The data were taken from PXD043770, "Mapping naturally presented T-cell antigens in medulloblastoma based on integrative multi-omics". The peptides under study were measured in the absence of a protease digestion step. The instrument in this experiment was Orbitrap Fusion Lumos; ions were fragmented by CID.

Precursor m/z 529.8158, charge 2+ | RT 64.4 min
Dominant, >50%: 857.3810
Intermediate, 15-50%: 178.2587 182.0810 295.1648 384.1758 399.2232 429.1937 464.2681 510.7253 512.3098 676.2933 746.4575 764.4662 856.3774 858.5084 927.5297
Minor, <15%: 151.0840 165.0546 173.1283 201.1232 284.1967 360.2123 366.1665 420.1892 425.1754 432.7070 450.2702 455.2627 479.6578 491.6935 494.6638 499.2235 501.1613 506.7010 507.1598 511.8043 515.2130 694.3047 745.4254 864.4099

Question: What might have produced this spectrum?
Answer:
  TVILHSIYL [99%]

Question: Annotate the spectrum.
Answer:
| m/z | ion |
|---|---|
| 764.4662 | b7 |
| 295.1648 | y2 |
| 927.5297 | b8 |
| 858.5084 | y7 |
| 464.2681 | b8²⁺ |
| 746.4575 | b7-H2O |
| 455.2627 | b8-H2O²⁺ |
| 173.1283 | a2 |
| 201.1232 | b2 |
| 745.4254 | y6 |

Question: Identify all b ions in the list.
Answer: b2, b7 and b8.

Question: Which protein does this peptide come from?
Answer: GPI-specific phospholipase A2-like PGAP3 (PGAP3, Q96FM1), residues 174 to 182.

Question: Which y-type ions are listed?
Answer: y2, y6 and y7.